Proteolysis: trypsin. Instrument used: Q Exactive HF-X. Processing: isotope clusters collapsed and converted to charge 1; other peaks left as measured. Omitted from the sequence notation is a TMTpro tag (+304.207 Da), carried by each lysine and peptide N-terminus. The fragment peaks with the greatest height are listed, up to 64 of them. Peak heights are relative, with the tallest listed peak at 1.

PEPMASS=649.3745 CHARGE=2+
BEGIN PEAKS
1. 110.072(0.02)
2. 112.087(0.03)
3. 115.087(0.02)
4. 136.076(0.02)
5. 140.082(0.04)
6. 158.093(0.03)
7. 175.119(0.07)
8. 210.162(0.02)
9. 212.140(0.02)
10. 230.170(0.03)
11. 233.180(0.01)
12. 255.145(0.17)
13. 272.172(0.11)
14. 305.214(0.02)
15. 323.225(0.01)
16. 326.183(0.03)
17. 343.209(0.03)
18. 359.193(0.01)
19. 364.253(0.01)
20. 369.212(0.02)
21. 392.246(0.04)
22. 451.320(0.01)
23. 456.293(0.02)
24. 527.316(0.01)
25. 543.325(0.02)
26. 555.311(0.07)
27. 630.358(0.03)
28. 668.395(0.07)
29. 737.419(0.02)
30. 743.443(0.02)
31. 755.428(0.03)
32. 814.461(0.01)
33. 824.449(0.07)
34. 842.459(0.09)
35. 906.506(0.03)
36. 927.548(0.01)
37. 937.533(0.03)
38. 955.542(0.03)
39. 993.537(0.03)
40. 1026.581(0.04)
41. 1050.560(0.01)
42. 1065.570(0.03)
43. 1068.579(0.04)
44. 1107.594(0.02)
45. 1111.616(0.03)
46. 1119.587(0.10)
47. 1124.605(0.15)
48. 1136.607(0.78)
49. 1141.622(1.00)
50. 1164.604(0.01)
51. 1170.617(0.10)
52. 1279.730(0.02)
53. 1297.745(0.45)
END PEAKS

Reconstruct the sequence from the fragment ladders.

Given a precursor m/z of 649.3745 and a charge of 2+, the neutral mass equals 1296.734 Da.

y ions in order from the C-terminus, measured from water plus a proton (19.018):
y1 175.119: +156.101 = R
y2 272.172: +97.053 = P
y3 343.209: +71.037 = A
y4 456.293: +113.084 = L/I
y5 543.325: +87.032 = S
y6 630.358: +87.033 = S
y7 743.443: +113.085 = L/I
y8 906.506: +163.063 = Y
The whole peptide (MH+) lies 391.24 above the last y ion, matching S with the terminal +304.21

The b series goes from the N-terminus, and its starting value is a proton (1.007):
b1 392.246: +391.239 = S with the terminal +304.21
b2 555.311: +163.065 = Y
b3 668.395: +113.084 = L/I
b4 755.428: +87.033 = S
b5 842.459: +87.031 = S
b6 955.542: +113.083 = L/I
b7 1026.581: +71.039 = A
What is left from the last b ion to MH+ less water: 253.15 = a mass that would fit P + R

With a calculated mass of 1296.736 Da, SYISSLAPR is the matched peptide. Telling L from I takes more than these masses.

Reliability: 99%
Fragment ions:
m/z 175.12: y1
m/z 272.17: y2
m/z 343.21: y3
m/z 456.29: y4
m/z 543.33: y5
m/z 630.36: y6
m/z 743.44: y7
m/z 906.51: y8
m/z 392.25: b1
m/z 555.31: b2
m/z 668.40: b3
m/z 755.43: b4
m/z 842.46: b5
m/z 955.54: b6
m/z 1026.58: b7
m/z 158.09: y1-NH3
m/z 255.15: y2-NH3
m/z 326.18: y3-NH3
m/z 737.42: b4-H2O
m/z 824.45: b5-H2O
m/z 937.53: b6-H2O
m/z 364.25: a1
m/z 527.32: a2
m/z 814.46: a5
m/z 927.55: a6
m/z 1297.75: precursor
m/z 359.19: internal SSLA
m/z 369.21: internal SLAP
m/z 112.09: imm(R-NH3)
m/z 136.08: imm(Y)
m/z 305.21: intact tag